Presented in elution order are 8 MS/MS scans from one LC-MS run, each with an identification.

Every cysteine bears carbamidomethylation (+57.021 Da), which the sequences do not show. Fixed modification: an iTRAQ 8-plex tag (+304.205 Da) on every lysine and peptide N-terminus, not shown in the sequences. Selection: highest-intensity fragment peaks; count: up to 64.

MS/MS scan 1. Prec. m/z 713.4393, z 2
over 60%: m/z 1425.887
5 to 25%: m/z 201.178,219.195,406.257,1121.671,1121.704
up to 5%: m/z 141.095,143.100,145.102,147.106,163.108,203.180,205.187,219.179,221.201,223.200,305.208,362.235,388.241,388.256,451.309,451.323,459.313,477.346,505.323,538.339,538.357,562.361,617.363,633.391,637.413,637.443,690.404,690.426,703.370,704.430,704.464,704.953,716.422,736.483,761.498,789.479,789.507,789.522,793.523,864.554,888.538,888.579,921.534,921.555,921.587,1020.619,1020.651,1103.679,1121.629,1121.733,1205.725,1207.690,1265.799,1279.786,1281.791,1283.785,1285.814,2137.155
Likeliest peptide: TVGAGVVSK 99%
Calculated mass: 1424.8812 Da | Precursor error: -12.0 ppm | Explained intensity: 56% | Bond coverage: 8 of 8
Ion assignments: 451.323 [y1]; 538.357 [y2]; 637.413 [y3]; 736.483 [y4]; 793.523 [y5]; 864.554 [y6]; 921.555 [y7]; 1020.651 [y8]; 406.257 [b1]; 505.323 [b2]; 562.361 [b3]; 633.391 [b4]; 690.404 [b5]; 789.479 [b6]; 888.538 [b7]; 388.256 [y5-H2O++]; 704.430 [precursor-H2O++]; 1425.887 [precursor]

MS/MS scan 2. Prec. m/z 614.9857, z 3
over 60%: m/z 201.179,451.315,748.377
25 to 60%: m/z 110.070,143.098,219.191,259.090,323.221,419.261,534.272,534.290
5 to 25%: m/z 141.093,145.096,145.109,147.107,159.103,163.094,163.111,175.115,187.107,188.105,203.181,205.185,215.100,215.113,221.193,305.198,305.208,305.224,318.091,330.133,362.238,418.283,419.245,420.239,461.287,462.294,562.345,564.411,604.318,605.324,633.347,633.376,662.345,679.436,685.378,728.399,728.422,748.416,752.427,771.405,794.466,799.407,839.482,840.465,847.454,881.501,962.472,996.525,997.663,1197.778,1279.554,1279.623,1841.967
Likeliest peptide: NDVDVDSDDIK 99%
Calculated mass: 1841.9468 Da | Precursor error: -6.3 ppm | Explained intensity: 29% | Bond coverage: 10 of 10
Ion assignments: 451.315 [y1]; 564.411 [y2]; 679.436 [y3]; 794.466 [y4]; 881.501 [y5]; 996.525 [y6]; 419.261 [b1]; 534.290 [b2]; 633.347 [b3]; 748.377 [b4]; 847.454 [b5]; 962.472 [b6]; 1279.554 [b9]; 330.133 [int(DVD)]

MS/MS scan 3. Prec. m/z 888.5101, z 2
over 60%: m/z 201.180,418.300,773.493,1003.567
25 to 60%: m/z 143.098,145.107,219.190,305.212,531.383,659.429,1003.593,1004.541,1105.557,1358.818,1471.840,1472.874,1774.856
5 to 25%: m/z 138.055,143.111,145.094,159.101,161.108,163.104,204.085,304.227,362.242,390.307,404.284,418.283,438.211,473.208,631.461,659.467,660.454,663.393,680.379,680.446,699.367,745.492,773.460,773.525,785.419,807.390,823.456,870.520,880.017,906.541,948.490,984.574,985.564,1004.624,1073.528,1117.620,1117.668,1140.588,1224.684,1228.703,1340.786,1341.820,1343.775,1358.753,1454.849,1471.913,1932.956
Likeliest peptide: ILQNPPEQTK 98%
Calculated mass: 1775.0403 Da | Precursor error: -19.5 ppm | Explained intensity: 35% | Bond coverage: 6 of 9
Ion assignments: 1003.567 [y6]; 1117.620 [y7]; 1358.753 [y9]; 418.300 [b1]; 531.383 [b2]; 659.429 [b3]; 773.493 [b4]; 870.520 [b5]; 1224.684 [b8]; 663.393 [y3-NH3]; 985.564 [y6-H2O]; 390.307 [a1]; 880.017 [precursor-NH3++]; 305.212 [intact tag]

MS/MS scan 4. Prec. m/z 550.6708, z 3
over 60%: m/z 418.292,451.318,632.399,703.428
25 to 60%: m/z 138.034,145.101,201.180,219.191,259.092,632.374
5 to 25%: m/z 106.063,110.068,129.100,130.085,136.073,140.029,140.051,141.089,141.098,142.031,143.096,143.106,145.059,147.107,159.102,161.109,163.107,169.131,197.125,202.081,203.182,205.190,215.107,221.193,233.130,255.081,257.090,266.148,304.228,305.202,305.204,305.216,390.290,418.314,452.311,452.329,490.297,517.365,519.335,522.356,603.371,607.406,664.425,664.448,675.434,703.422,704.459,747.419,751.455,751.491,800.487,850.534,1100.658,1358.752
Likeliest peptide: LVDAPVSGGVK 99%
Calculated mass: 1648.9973 Da | Precursor error: -4.1 ppm | Explained intensity: 38% | Bond coverage: 9 of 10 | Protein's organism: Arachis hypogaea
Ion assignments: 451.318 [y1]; 607.406 [y3]; 664.425 [y4]; 751.455 [y5]; 850.534 [y6]; 418.292 [b1]; 517.365 [b2]; 632.399 [b3]; 703.428 [b4]; 800.487 [b5]; 675.434 [a4]; 202.081 [int(SGG)]

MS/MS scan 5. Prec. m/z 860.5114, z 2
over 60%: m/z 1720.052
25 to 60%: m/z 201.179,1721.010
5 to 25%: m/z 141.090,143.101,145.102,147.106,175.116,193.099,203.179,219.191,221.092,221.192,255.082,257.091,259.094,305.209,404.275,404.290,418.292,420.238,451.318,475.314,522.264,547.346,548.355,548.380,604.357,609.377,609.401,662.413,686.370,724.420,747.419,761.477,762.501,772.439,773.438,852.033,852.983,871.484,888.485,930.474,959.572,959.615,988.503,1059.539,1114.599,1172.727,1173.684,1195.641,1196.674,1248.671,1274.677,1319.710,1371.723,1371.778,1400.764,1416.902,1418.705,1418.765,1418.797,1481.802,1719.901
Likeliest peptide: LEEALVVNPK 90%
Calculated mass: 1719.0392 Da | Precursor error: -18.0 ppm | Explained intensity: 26% | Bond coverage: 7 of 9
Ion assignments: 451.318 [y1]; 548.380 [y2]; 662.413 [y3]; 761.477 [y4]; 418.292 [b1]; 547.346 [b2]; 747.419 [b4]; 959.572 [b6]; 1720.052 [precursor]

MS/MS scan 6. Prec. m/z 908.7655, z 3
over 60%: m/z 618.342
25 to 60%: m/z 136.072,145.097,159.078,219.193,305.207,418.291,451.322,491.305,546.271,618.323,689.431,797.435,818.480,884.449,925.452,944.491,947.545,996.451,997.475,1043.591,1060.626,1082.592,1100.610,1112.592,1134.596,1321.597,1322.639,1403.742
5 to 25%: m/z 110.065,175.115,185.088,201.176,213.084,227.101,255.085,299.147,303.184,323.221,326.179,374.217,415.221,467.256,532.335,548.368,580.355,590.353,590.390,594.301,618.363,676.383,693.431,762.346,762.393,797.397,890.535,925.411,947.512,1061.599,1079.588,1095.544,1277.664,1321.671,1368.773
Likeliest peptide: WVVEEINNDPDLAYTDQWGR 90%
Calculated mass: 2723.3134 Da | Precursor error: -14.2 ppm | Explained intensity: 17% | Bond coverage: 10 of 19 | Protein's organism: Arachis hypogaea
Ion assignments: 175.115 [y1]; 546.271 [y4]; 762.346 [y6]; 925.411 [y7]; 996.451 [y8]; 1321.597 [y11]; 590.353 [b2]; 689.431 [b3]; 818.480 [b4]; 947.512 [b5]

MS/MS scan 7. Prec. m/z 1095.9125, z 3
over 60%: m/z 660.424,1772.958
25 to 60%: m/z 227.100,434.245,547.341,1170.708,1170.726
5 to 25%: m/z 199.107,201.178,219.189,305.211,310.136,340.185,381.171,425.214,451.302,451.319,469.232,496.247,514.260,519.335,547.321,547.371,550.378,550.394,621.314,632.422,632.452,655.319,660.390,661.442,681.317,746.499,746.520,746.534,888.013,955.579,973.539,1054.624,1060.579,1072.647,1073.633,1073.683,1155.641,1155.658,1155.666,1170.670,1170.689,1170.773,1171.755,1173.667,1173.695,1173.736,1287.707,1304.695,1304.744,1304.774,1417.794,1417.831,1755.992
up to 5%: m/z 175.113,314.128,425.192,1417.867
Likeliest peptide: ELIPESVTMIPELEETPPTEPVVK 90%
Calculated mass: 3284.7927 Da | Precursor error: -23.4 ppm | Explained intensity: 38% | Bond coverage: 11 of 23 | Protein's organism: Arachis hypogaea
Ion assignments: 451.319 [y1]; 550.394 [y2]; 746.499 [y4]; 1073.633 [y7]; 1170.708 [y8]; 547.341 [b2]; 660.424 [b3]; 973.539 [b6]; 1173.667 [b8]; 1304.695 [b9]; 1417.794 [b10]; 1054.624 [b7-H2O]; 1155.658 [b8-H2O]; 519.335 [a2]; 632.422 [a3]; 340.185 [int(IPE)]; 469.232 [int(PELE)]; 305.211 [intact tag]

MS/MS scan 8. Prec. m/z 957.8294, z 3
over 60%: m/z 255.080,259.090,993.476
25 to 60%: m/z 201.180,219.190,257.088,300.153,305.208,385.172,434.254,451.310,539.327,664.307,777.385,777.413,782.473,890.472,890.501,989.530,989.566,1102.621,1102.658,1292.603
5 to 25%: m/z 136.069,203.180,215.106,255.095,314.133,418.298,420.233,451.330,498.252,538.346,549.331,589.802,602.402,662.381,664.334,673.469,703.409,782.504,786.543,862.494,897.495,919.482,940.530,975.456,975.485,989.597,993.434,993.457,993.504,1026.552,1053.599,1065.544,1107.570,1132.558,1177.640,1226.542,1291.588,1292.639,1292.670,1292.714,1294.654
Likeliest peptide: DEDLLVLPTDAVLFEDPSFK 98%
Calculated mass: 2870.5415 Da | Precursor error: -26.1 ppm | Explained intensity: 27% | Bond coverage: 10 of 19
Ion assignments: 451.310 [y1]; 782.473 [y4]; 897.495 [y5]; 1026.552 [y6]; 420.233 [b1]; 664.307 [b3]; 777.385 [b4]; 890.472 [b5]; 989.530 [b6]; 1102.621 [b7]; 777.413 [y11-H2O++]; 314.133 [int(PTD)]; 385.172 [int(PTDA)]

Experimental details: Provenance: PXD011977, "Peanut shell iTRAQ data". The sample derives from Arachis hypogaea. The sample: run type: fraction series; material: shell; extract: high-pH reversed-phase peptide fraction; itraq channels: mixed treatment conditions. Digestion enzyme: trypsin. Spectra from TripleTOF 5600.